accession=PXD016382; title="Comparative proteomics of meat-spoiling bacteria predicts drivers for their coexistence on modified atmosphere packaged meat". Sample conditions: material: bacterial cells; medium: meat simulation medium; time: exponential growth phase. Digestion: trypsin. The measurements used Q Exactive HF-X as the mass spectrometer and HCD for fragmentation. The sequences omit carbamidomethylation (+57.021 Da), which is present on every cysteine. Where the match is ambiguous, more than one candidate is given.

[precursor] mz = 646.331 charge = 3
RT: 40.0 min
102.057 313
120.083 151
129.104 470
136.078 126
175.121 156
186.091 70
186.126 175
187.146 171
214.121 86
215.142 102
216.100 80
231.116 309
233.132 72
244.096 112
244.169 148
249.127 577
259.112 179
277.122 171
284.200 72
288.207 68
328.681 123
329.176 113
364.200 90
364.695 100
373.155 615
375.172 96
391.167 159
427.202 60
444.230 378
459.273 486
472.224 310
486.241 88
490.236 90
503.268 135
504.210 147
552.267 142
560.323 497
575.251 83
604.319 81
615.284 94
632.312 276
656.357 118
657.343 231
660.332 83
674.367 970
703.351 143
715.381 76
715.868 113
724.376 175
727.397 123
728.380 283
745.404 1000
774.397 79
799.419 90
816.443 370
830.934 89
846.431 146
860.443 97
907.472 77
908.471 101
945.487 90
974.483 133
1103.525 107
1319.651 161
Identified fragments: 175.121 = y1 +R, 288.207 = y2 +L, 459.273 = y4 +GN, 560.323 = y5 +T, 674.367 = y6 +N, 745.404 = y7 +A, 816.443 = y8 +A, 945.487 = y9 +E, 1319.651 = y12 +PYN, 660.332 = y12++, 724.376 = y13++ +K, 830.934 = y15++ +NV, 277.122 = b2 +EF, 391.167 = b3 +N, 490.236 = b4 +V, 715.381 = b6 +KP, 632.312 = b11++, 656.357 = y6-H2O, 657.343 = y6-NH3, 328.681 = y6-H2O++, 329.176 = y6-NH3++, 727.397 = y7-H2O, 728.380 = y7-NH3, 364.200 = y7-H2O++, 364.695 = y7-NH3++, 799.419 = y8-NH3, 715.868 = y13-NH3++, 259.112 = b2-H2O, 373.155 = b3-H2O, 472.224 = b4-H2O, 860.443 = b7-H2O, 974.483 = b8-H2O, 1103.525 = b9-H2O, 552.267 = b9-H2O++, 102.057 = a1, 249.127 = a2, 186.091 = internal AN, 186.126 = internal NV-CO, 214.121 = internal NV, 216.100 = internal NT, 244.096 = internal NE, 375.172 = internal PYN, 503.268 = internal KPYN, 575.251 = internal PYNEA, 120.083 = imm. F, 136.078 = imm. Y
Call: EFNVKPYNEAANTGNLR (almost certain, 99%)
Cleavages seen: 13 of 16; Protein's organism: Carnobacterium maltaromaticum; Observed mass: 1935.971 Da